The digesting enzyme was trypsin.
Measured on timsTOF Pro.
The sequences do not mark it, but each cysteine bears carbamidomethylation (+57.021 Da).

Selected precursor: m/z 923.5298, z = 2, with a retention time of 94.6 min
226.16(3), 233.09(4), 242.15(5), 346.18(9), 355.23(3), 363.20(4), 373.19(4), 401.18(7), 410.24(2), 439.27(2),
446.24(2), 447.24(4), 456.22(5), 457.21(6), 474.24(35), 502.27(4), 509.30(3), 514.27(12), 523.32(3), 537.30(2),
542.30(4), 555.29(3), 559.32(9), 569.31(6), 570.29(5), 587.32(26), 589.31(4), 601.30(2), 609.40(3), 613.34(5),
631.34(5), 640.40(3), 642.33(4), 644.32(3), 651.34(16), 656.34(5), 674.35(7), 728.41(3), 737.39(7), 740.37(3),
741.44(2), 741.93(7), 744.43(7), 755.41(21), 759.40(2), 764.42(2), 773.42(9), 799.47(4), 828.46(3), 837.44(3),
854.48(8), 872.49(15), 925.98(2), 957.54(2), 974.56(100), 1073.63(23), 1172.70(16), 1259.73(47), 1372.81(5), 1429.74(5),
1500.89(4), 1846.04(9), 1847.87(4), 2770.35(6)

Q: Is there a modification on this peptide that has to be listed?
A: Negative.

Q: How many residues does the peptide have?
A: 16 residues.

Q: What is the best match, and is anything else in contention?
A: TMLQISVVPLINNYIK - near certain

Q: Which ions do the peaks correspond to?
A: y8 (974.56), y11 (1259.73), b4 (474.24), b5 (587.32), y9 (1073.63), b7-H2O (755.41), y10 (1172.70), y5 (651.34), b8 (872.49), b7 (773.42), a5 (559.32), b3 (346.18), p (1846.04), b8-H2O (854.48), y13-H2O++ (741.93), b6 (674.35), b5-H2O (569.31), b4-NH3 (457.21), y12 (1372.81), b6-H2O (656.34), internal LQ (242.15), b4-H2O (456.22), b5-NH3 (570.29), y13 (1500.89), internal MLQ (373.19), a4 (446.24), y4 (537.30), y8-NH3 (957.54)

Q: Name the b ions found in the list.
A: b3, b4, b5, b6, b7 and b8.